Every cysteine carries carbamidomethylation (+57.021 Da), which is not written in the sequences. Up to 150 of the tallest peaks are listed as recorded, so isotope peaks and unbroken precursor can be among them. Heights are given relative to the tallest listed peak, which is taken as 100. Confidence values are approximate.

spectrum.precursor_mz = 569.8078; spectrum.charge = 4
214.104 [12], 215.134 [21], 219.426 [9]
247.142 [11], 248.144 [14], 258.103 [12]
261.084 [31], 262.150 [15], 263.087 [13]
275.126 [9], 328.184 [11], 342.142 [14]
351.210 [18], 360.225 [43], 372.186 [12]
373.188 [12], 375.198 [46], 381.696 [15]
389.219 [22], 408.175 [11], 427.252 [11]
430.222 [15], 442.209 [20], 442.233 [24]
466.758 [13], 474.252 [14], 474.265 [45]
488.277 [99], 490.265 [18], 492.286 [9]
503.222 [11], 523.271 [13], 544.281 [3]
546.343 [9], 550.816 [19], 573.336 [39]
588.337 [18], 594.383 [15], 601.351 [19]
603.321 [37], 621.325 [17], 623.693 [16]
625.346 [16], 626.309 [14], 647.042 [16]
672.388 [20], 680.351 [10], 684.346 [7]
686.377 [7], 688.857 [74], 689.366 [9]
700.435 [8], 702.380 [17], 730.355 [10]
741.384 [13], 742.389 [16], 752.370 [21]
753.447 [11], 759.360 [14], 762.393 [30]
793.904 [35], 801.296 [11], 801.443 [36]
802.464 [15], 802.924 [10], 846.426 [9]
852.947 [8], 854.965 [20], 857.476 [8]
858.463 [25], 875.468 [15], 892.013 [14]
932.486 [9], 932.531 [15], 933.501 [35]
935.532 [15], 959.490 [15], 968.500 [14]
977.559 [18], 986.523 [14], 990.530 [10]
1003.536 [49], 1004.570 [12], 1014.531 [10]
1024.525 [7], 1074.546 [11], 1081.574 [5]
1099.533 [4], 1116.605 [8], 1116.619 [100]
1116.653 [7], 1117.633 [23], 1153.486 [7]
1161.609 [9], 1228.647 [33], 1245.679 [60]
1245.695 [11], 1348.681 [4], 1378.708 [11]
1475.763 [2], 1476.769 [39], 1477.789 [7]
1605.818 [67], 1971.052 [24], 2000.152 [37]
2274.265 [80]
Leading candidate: VFINVVEVMELAGLHHVQGGK - secure
Modified residues: none | Mass error: -5.5 ppm | Matched intensity: 43% | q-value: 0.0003 | Organism: Mus musculus | Observed mass: 2275.202 Da
Peak assignments: 389.219 y4; 488.277 y5; 625.346 y6; 762.393 y7; 381.696 y7^2; 875.468 y8; 932.486 y9; 466.758 y9^2; 1003.536 y10; 1116.619 y11; 1245.679 y12; 688.857 y13^2; 1475.763 y14; 802.924 y15^2; 247.142 b2; 360.225 b3; 474.265 b4; 573.336 b5; 801.443 b7; 372.186 y4-NH3; 373.188 y7-NH3^2; 858.463 y8-NH3; 986.523 y10-NH3; 1228.647 y12-NH3; 680.351 y13-NH3^2; 793.904 y15-H2O^2; 1014.531 b9-NH3; 328.184 internal VVE; 375.198 internal FIN; 427.252 internal VVEV

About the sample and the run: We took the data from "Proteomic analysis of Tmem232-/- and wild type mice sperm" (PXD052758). This one is from Mus musculus. Conditions of this sample: material: sperm from caudal epididymis; time: 8 weeks old; multiplexed genotypes: Tmem232 knockout and wild type. For digestion, trypsin was used. Tandem mass spectra were obtained on timsTOF Pro. Peaks come from MaxQuant's processed lists, in which most multiply charged fragments are given as 1+.